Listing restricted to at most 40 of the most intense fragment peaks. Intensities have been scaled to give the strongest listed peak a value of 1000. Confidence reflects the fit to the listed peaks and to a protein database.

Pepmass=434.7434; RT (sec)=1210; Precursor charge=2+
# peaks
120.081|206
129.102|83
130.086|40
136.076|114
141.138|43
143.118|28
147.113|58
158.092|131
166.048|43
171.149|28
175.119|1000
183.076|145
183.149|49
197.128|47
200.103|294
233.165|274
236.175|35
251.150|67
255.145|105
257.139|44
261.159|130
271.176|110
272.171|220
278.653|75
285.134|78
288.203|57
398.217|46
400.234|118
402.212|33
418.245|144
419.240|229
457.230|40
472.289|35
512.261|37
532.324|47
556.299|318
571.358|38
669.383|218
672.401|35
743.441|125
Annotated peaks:
- 175.119: y1
- 200.103: b2
- 233.165: FI-CO internal
- 272.171: y2
- 669.383: y5
- 120.081: immonium F
- 183.076: b2-NH3
- 158.092: y1-NH3
- 261.159: FI internal
- 255.145: y2-NH3
- 285.134: HF internal
- 532.324: y4
- 398.217: HFI internal
- 257.139: HF-CO internal
What it could be:
1) AQHFIPR 80%
Neutral mass: 867.472 Da

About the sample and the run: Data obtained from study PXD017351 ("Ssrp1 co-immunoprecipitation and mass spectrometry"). The sample comes from Mus musculus. Sample details: strain: E14 embryonic stem cells; material: cells; treatment: control: 3HA tag only (empty pCAG-3HA); extract: anti-HA immunoprecipitation. Proteins were digested with trypsin. Setup: Q Exactive, HCD.